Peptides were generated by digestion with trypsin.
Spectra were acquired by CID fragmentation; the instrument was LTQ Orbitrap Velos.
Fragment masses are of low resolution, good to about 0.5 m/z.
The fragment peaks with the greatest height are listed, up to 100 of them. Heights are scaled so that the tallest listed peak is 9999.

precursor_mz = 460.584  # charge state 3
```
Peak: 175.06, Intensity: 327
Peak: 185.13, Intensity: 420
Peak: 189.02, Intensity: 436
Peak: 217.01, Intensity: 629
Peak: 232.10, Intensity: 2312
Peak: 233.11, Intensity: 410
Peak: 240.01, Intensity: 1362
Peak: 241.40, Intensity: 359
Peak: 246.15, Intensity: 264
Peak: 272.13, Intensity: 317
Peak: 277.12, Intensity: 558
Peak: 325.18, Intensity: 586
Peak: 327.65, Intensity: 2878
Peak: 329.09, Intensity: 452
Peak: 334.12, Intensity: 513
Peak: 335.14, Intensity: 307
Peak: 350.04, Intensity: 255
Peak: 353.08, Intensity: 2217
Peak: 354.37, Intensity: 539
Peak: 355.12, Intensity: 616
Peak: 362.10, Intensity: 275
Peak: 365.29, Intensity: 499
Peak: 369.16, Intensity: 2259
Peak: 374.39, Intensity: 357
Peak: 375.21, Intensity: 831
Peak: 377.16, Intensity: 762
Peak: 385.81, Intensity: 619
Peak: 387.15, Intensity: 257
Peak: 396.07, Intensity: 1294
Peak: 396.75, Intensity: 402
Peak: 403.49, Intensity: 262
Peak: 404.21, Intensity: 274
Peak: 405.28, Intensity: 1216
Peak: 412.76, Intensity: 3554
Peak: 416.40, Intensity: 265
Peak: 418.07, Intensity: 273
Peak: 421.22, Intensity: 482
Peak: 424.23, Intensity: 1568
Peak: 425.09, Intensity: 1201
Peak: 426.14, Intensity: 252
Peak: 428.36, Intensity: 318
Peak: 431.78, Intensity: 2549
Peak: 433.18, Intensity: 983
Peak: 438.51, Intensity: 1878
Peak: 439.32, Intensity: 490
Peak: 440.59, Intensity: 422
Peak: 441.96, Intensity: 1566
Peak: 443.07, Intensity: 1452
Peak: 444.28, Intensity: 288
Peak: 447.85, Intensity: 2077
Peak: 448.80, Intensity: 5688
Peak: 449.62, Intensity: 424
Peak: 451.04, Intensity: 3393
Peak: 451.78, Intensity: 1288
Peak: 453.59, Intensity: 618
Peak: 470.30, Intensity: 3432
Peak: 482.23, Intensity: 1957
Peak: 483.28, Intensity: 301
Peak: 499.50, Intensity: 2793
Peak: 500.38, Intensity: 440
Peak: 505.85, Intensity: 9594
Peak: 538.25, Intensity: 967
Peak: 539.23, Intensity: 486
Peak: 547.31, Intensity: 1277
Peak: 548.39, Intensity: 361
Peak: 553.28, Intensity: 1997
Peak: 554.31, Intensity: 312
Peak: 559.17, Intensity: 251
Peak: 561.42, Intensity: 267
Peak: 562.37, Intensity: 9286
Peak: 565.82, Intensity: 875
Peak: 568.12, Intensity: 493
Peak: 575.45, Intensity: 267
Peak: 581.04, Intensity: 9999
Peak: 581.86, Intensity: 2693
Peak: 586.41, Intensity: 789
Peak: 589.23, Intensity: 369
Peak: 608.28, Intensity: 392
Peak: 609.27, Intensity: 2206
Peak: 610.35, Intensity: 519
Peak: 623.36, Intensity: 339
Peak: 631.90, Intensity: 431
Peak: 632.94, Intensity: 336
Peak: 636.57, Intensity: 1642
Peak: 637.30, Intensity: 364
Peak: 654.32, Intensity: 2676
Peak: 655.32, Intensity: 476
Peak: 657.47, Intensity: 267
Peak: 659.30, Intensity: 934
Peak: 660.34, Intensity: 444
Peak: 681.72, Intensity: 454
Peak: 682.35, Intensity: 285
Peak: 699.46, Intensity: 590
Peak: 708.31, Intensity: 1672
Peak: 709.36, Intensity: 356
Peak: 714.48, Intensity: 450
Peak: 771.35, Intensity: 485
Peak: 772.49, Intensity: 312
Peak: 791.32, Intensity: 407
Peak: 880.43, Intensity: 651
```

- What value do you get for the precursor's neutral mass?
  (m/z − 1.00728) × 3 = 1378.730 Da.

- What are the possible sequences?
  QQLADAVTALHGR - 99%

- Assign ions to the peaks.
  y1 +R = 175.06, y2 +G = 232.10, y3 +H = 369.16, y4 +L = 482.23, y5 +A = 553.28, y6 +T = 654.32, y6^2 = 327.65, y7^2 +V = 377.16, y8^2 +A = 412.76, y9^2 +D = 470.30, y10^2 +A = 505.85, y11^2 +L = 562.37, y11^3 = 375.21, b2-NH3 = 240.01, b3-NH3 = 353.08, b4-NH3 = 424.23, b5-H2O = 538.25, b6-H2O = 609.27, b7-H2O = 708.31, b8-H2O^2 = 405.28, b11-H2O^2 = 565.82, y4 iso1 = 483.28, y5 iso1 = 554.31, b6-H2O iso1 = 610.35, y6 iso1 = 655.32

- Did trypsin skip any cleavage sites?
  None were missed.

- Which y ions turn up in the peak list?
  y1, y2, y3, y4, y5, y6, y7, y8, y9, y10 and y11.